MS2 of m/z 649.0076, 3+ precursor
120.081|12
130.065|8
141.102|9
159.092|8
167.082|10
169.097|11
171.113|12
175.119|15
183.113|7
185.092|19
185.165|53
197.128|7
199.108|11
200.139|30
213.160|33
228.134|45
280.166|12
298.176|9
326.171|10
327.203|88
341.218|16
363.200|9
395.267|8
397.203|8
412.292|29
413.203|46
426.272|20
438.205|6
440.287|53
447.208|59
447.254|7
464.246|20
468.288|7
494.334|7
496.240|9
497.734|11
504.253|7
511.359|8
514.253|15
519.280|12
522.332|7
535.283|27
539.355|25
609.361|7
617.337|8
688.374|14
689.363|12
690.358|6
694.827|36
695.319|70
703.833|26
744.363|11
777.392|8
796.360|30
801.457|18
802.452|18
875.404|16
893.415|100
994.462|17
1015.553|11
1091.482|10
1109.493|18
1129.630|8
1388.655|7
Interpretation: VLNIVPSLDTPTC[+57.0215]ATSTR
How sure: high
Close rivals: none
Modifications: carbamidomethylation on C13
Error: +1.2 ppm
Backbone bonds with an ion: 13 of 17
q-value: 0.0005
Source protein: Thiol peroxidase (tpx, A0AAW9D5C4)
Order not fixed by the main ion series: V1-L2, P6-L8, S16-T17
Identified fragments:
ion	m/z
internal PS-H2O	167.082
internal TP-CO	171.113
y1	175.119
internal PS	185.092
a2	185.165
internal VP	197.128
internal TP	199.108
internal LN-CO	200.139
b2	213.160
internal LN	228.134
internal PSL-H2O	280.166
internal PSL	298.176
b3	327.203
internal LNI	341.218
y3	363.200
a4	412.292
internal PSLD	413.203
y8-H2O^2+	438.205
b4	440.287
y8^2+	447.208
y4	464.246
y9^2+	497.734
a5	511.359
internal PSLDT	514.253
b5-NH3	522.332
y5	535.283
b5	539.355
y13-H2O^2+	694.827
y6	695.319
y13^2+	703.833
y14-H2O^2+	744.363
y7	796.360
y8-H2O	875.404
y8	893.415
y9	994.462
y10-H2O	1091.482
y10	1109.493
y13-H2O	1388.655

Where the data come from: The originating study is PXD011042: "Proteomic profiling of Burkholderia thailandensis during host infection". Organisms in this study: Homo sapiens and Burkholderia thailandensis. Conditions of this sample: extract: total lysate (input); fraction: gel band 9. Cleaved with trypsin. What were the spectra measured on? Q Exactive.